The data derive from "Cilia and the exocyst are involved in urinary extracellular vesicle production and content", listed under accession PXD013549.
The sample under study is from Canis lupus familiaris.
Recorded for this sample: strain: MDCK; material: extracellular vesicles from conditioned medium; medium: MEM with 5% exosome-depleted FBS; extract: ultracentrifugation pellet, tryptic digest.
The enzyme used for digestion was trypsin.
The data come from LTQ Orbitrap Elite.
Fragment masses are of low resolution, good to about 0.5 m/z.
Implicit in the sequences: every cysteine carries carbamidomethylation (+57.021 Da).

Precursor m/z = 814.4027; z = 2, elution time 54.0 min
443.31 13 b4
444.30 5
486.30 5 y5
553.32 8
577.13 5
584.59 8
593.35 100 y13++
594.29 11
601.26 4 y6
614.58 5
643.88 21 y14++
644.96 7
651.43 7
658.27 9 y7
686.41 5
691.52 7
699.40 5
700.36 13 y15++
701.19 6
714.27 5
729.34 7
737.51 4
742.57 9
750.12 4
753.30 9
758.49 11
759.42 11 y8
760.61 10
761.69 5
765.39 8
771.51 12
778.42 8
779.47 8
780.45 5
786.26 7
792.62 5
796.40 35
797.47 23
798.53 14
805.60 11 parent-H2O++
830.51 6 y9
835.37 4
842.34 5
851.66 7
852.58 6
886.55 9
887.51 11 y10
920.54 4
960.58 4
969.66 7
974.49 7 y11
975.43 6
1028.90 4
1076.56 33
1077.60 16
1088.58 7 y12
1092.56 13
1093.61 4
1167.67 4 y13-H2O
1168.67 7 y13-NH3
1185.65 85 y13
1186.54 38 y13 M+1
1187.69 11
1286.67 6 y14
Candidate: LDITPNSGATGN(deam)NAGPK
Conf.: 0.80
Lower-ranked matches: LDITPNSGATGNN(deam)AGPK (0.15)
The doubt is over which residue is modified.
Neutral mass: 1626.791 Da